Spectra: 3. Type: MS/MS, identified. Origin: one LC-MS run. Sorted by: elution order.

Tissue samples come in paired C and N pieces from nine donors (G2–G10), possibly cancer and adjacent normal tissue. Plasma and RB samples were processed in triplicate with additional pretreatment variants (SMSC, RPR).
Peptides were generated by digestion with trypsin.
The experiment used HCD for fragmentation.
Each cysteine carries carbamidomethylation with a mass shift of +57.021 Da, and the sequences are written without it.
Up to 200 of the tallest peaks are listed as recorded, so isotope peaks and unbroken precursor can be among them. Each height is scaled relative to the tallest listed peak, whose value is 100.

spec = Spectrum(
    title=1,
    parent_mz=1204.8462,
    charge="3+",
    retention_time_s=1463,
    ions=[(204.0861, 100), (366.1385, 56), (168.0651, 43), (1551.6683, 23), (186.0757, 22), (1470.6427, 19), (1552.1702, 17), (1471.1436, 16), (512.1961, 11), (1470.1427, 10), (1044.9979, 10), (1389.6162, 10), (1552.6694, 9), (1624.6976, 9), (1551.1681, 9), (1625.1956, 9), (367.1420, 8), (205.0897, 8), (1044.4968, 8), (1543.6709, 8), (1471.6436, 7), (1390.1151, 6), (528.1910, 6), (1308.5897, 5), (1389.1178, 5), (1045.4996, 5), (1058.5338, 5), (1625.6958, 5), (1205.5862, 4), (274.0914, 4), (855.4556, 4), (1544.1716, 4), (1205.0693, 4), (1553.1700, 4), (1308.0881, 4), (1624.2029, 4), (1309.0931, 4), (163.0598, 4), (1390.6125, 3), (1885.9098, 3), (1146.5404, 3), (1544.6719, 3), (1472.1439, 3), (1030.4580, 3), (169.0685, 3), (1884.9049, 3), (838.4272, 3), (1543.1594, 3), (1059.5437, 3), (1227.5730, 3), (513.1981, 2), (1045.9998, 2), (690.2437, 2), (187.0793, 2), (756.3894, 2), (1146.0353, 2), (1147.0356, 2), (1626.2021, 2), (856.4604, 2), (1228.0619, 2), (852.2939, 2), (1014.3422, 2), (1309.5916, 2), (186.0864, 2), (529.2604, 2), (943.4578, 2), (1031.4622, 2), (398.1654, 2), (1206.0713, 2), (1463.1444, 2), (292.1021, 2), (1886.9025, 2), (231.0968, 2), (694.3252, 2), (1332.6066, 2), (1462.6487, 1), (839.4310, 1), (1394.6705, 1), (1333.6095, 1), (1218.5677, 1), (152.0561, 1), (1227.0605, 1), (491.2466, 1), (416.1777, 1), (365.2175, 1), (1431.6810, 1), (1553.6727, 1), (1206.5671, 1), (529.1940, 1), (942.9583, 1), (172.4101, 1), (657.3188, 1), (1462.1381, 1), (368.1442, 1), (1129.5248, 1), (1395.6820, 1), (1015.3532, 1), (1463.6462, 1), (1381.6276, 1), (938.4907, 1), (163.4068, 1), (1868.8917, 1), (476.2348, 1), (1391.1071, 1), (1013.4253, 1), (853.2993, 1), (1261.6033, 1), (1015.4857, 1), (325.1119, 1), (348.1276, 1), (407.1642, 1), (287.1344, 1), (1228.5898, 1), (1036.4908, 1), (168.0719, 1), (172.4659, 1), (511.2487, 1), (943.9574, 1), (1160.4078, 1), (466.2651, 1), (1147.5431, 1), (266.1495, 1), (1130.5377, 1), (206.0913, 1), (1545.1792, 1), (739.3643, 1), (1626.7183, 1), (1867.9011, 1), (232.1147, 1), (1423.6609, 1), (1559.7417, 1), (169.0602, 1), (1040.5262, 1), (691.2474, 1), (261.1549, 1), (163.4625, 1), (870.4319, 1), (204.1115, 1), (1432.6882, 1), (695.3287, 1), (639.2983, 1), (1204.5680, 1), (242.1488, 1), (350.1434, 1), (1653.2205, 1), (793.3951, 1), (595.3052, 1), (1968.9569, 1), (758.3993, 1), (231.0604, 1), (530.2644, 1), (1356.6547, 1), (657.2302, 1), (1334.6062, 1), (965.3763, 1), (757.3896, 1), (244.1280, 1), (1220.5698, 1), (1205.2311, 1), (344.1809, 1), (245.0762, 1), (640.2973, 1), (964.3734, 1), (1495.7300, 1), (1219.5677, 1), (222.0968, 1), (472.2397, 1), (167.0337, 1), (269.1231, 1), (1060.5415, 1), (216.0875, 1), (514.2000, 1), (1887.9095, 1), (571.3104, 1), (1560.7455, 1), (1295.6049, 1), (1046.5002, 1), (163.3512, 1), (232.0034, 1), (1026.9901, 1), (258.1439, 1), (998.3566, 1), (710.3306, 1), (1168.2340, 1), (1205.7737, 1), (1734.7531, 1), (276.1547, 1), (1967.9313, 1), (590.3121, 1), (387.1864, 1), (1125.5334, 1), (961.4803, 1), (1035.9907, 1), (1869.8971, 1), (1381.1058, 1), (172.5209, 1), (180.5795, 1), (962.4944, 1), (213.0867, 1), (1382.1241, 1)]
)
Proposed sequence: GQTEIQVNCPPAVTENK plus an N-glycan near 1728 Da; its composition is open [90%]
Peaks accounted for: y4 491.2466 | y8 855.4556 | y10 1129.5248 | b2 186.0864 | b4 416.1777 | b5 529.2604 | b6 657.3188 | b7 756.3894 | b9 1030.4580 | b13 1394.6705 | y8-NH3 838.4272 | b4-H2O 398.1654 | HexNAc-2H2O oxonium 168.0651 | HexNAc-H2O oxonium 186.0757 | HexNAc oxonium 204.0861 | HexHexNAc oxonium 366.1385 | HexHexNAcFuc oxonium 512.1961 | Hex2HexNAc oxonium 528.1910 | Y0++ 942.9583 | Y1++ 1044.4968 | Y2++ 1146.0353 | Y3++ 1227.0605 | Y4++ 1308.0881 | Y5++ 1389.1178 | Y0 1884.9049 | int. TE-H2O 213.0867 | int. TE 231.0968 | int. IQ 242.1488 | int. PPA 266.1495 | int. TEI 344.1809 | int. PPAV 365.2175 | int. PPAVT 466.2651 | int. QTEI 472.2397 | int. PPAVTE 595.3052 | HexNAc-2H2O oxonium isotope 169.0685 | HexNAc-H2O oxonium isotope 187.0793 | HexNAc oxonium isotope 205.0897 | HexNAc oxonium 2nd isotope 206.0913 | HexHexNAc oxonium isotope 367.1420 | HexHexNAc oxonium 2nd isotope 368.1442 | HexHexNAcFuc oxonium isotope 513.1981 | HexHexNAcFuc oxonium 2nd isotope 514.2000 | Hex2HexNAc oxonium isotope 529.1940 | b5 isotope 530.2644 | b7 isotope 757.3896 | y8-NH3 isotope 839.4310 | y8 isotope 856.4604 | Y0++ isotope 943.4578 | Y0++ 2nd isotope 943.9574 | b9 isotope 1031.4622 | Y1++ isotope 1044.9979 | Y1++ 2nd isotope 1045.4996 | Y1++ 3rd isotope 1045.9998 | y10 isotope 1130.5377 | Y2++ isotope 1146.5404 | Y2++ 2nd isotope 1147.0356 | Y2++ 3rd isotope 1147.5431 | Y3++ isotope 1227.5730 | Y4++ isotope 1308.5897 | Y4++ 2nd isotope 1309.0931 | Y4++ 3rd isotope 1309.5916 | Y5++ isotope 1389.6162 | Y5++ 2nd isotope 1390.1151 | Y5++ 3rd isotope 1390.6125 | b13 isotope 1395.6820 | Y0 isotope 1885.9098 | Y0 2nd isotope 1886.9025 | Y0 3rd isotope 1887.9095

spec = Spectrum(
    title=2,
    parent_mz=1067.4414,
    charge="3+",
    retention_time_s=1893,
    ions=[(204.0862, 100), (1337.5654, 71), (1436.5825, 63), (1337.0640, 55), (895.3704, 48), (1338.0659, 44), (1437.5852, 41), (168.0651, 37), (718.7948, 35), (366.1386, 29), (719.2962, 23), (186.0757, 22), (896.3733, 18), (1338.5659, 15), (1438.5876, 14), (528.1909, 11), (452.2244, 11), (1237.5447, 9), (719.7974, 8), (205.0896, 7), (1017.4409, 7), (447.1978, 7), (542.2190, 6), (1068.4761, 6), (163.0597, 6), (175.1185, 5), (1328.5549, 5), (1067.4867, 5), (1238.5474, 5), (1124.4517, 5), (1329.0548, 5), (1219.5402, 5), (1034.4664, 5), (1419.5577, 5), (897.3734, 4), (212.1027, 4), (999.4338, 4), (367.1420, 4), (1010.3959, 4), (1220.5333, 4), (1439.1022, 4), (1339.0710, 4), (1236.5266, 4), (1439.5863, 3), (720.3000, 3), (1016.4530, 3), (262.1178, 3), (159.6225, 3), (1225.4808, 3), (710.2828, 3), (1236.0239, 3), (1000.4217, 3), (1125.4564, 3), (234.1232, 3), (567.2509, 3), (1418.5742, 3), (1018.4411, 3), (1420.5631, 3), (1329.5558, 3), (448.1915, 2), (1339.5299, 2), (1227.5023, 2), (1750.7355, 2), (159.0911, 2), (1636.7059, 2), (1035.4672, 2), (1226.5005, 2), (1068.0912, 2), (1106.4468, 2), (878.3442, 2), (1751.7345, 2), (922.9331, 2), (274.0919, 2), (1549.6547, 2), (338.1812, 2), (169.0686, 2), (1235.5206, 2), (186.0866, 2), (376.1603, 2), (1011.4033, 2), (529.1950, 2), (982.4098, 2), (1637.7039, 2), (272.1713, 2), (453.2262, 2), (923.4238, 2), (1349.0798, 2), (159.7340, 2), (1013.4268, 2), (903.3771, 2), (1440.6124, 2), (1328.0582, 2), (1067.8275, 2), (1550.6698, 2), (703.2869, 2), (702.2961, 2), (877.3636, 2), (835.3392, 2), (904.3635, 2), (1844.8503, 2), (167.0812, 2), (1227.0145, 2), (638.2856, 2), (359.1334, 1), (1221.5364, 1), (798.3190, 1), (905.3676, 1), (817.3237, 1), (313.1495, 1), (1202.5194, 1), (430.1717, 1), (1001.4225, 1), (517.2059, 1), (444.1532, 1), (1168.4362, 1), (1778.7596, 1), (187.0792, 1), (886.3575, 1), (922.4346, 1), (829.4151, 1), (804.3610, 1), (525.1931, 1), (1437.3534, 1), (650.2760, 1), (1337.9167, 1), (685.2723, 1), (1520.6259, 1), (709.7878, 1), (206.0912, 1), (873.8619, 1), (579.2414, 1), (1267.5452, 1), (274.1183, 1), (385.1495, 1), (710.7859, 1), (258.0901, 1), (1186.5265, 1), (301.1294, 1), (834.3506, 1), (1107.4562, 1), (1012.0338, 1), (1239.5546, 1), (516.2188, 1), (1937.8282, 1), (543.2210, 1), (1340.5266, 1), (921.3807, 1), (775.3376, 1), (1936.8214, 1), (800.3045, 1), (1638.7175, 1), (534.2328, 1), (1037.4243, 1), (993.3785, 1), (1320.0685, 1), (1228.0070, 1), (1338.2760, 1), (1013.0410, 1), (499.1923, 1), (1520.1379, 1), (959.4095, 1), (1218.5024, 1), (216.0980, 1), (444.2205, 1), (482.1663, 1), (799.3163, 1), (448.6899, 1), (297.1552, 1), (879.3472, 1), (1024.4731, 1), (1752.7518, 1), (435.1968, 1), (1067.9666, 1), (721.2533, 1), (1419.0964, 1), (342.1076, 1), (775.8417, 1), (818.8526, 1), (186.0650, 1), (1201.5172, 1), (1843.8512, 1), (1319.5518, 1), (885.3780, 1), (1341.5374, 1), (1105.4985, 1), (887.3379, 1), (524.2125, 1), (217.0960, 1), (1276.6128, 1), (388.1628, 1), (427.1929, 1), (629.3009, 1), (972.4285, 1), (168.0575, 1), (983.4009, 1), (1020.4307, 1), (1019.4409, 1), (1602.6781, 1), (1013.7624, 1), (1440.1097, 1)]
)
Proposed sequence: NFN[+730.2644]ASWNSIPNTNDPCADNYR [90%]
Peaks accounted for: y1 175.1185 | y2 338.1812 | y3 452.2244 | y4 567.2509 | y5 638.2856 | y6 798.3190 | y7 895.3704 | y7++ 448.1915 | y8 1010.3959 | y10 1225.4808 | y11 1339.5299 | y12 1436.5825 | y12++ 718.7948 | y13 1549.6547 | y14 1636.7059 | y15 1750.7355 | b2 262.1178 | b3 376.1603 | b4 447.1978 | b7 834.3506 | b8 921.3807 | b9 1034.4664 | y7-H2O 877.3636 | y7-NH3 878.3442 | y12-H2O 1418.5742 | y12-NH3 1419.5577 | y12-H2O++ 709.7878 | y12-NH3++ 710.2828 | b3-NH3 359.1334 | b4-NH3 430.1717 | b5-H2O 516.2188 | b5-NH3 517.2059 | b6-H2O 702.2961 | b6-NH3 703.2869 | b7-NH3 817.3237 | b8-H2O 903.3771 | b8-NH3 904.3635 | b9-H2O 1016.4530 | b9-NH3 1017.4409 | a2 234.1232 | HexNAc-2H2O oxonium 168.0651 | HexNAc-H2O oxonium 186.0757 | HexNAc oxonium 204.0862 | HexHexNAc oxonium 366.1386 | Hex2HexNAc oxonium 528.1909 | Y3+++ 1013.4268 | Y0++ 1235.5206 | Y1++ 1337.0640 | int. NA 186.0866 | int. PN 212.1027 | int. NT 216.0980 | int. PC 258.0901 | int. SW 274.1183 | int. WN 301.1294 | int. PNT 313.1495 | int. SWN 388.1628 | int. PNTN 427.1929 | int. DPCA 444.1532 | int. PNTND 542.2190 | immonium W 159.0911 | HexNAc-2H2O oxonium isotope 169.0686 | HexNAc-H2O oxonium isotope 187.0792 | HexNAc oxonium isotope 205.0896 | HexNAc oxonium 2nd isotope 206.0912 | HexHexNAc oxonium isotope 367.1420 | y7++ isotope 448.6899 | y3 isotope 453.2262 | Hex2HexNAc oxonium isotope 529.1950 | int. PNTND isotope 543.2210 | y12-NH3++ isotope 710.7859 | y12++ isotope 719.2962 | y12++ 2nd isotope 719.7974 | y12++ 3rd isotope 720.3000 | y6 isotope 799.3163 | y7-NH3 isotope 879.3472 | y7 isotope 896.3733 | y7 2nd isotope 897.3734 | b8-NH3 isotope 905.3676 | y8 isotope 1011.4033 | Y3+++ isotope 1013.7624 | b9-NH3 isotope 1018.4411 | b9-NH3 2nd isotope 1019.4409 | b9 isotope 1035.4672 | Y0++ isotope 1236.0239 | Y0++ 2nd isotope 1236.5266 | Y1++ isotope 1337.5654 | Y1++ 2nd isotope 1338.0659 | Y1++ 3rd isotope 1338.5659 | y11 isotope 1340.5266 | y11 2nd isotope 1341.5374 | y12-NH3 isotope 1420.5631 | y12 isotope 1437.5852 | y12 2nd isotope 1438.5876 | y12 3rd isotope 1439.5863 | y13 isotope 1550.6698 | y14 isotope 1637.7039 | y14 2nd isotope 1638.7175 | y15 isotope 1751.7345 | y15 2nd isotope 1752.7518

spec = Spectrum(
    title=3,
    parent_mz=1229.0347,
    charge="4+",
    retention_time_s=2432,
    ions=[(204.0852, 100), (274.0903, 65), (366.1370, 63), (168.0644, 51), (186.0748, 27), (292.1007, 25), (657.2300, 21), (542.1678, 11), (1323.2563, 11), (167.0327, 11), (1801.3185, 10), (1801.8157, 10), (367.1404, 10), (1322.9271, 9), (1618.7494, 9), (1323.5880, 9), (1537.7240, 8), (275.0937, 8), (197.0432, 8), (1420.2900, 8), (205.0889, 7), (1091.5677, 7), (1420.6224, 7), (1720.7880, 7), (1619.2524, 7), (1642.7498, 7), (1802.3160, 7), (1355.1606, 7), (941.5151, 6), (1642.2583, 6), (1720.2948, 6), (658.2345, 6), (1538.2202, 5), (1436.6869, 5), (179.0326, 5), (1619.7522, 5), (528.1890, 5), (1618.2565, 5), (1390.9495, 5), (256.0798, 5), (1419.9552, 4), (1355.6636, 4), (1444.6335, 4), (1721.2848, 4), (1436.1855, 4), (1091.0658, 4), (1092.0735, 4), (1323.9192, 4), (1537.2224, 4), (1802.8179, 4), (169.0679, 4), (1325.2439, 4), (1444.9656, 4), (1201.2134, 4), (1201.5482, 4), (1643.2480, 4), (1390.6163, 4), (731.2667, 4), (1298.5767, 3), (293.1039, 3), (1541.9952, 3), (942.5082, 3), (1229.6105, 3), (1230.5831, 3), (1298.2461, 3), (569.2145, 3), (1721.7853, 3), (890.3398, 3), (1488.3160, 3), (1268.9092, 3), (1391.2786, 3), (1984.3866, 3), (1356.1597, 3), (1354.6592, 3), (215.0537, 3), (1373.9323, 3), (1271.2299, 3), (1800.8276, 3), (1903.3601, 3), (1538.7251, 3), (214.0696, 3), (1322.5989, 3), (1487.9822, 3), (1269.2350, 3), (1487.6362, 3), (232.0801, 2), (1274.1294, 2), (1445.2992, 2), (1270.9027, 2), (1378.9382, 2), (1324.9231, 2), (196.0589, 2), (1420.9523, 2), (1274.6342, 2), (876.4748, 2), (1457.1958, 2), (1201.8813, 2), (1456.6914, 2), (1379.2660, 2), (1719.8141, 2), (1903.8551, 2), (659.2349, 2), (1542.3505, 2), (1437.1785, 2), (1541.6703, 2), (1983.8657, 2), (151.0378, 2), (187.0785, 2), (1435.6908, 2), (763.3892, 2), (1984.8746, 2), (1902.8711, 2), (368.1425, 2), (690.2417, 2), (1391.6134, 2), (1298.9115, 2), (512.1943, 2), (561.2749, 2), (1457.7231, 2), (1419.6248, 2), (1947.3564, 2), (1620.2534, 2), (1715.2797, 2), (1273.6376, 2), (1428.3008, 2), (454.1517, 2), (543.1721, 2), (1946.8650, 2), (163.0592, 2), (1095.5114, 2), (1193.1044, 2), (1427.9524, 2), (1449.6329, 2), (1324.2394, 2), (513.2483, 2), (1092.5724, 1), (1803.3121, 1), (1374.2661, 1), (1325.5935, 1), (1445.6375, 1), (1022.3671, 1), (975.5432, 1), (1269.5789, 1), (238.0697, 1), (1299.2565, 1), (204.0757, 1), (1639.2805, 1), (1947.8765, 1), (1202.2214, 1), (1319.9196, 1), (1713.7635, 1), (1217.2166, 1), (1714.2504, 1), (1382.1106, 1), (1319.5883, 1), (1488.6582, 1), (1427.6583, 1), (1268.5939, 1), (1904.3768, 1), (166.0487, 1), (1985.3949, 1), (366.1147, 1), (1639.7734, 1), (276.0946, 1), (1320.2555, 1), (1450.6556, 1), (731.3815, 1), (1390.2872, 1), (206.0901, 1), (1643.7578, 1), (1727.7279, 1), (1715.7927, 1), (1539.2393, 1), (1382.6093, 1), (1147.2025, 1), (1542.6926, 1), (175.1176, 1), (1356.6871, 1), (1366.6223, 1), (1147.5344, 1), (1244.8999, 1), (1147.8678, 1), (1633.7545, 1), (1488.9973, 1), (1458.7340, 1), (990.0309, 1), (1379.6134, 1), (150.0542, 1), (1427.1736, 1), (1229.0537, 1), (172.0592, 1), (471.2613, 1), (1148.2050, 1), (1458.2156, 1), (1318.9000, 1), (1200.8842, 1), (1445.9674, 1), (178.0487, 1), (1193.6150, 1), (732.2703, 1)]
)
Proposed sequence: NSFNISNLLVLHLSHNR, glycosylated (about 2935 Da of glycan, composition uncertain) [90%]
Peaks accounted for: y1 175.1176 | y4 513.2483 | y6 763.3892 | y7 876.4748 | y8 975.5432 | HexNAc-2H2O oxonium 168.0644 | HexNAc-H2O oxonium 186.0748 | HexNAc oxonium 204.0852 | NeuAc-H2O oxonium 274.0903 | NeuAc oxonium 292.1007 | HexHexNAc oxonium 366.1370 | Hex2HexNAc oxonium 528.1890 | HexHexNAcNeuAc oxonium 657.2300 | Y1++ 1091.0658 | Y3++ 1273.6376 | Y4++ 1354.6592 | Y5++ 1435.6908 | HexNAc-2H2O oxonium isotope 169.0679 | HexNAc-H2O oxonium isotope 187.0785 | HexNAc oxonium isotope 205.0889 | HexNAc oxonium 2nd isotope 206.0901 | NeuAc-H2O oxonium isotope 275.0937 | NeuAc-H2O oxonium 2nd isotope 276.0946 | NeuAc oxonium isotope 293.1039 | HexHexNAc oxonium isotope 367.1404 | HexHexNAc oxonium 2nd isotope 368.1425 | HexHexNAcNeuAc oxonium isotope 658.2345 | HexHexNAcNeuAc oxonium 2nd isotope 659.2349 | Y1++ isotope 1091.5677 | Y1++ 2nd isotope 1092.0735 | Y1++ 3rd isotope 1092.5724 | Y3++ isotope 1274.1294 | Y3++ 2nd isotope 1274.6342 | Y4++ isotope 1355.1606 | Y4++ 2nd isotope 1355.6636 | Y4++ 3rd isotope 1356.1597 | Y5++ isotope 1436.1855 | Y5++ 2nd isotope 1436.6869 | Y5++ 3rd isotope 1437.1785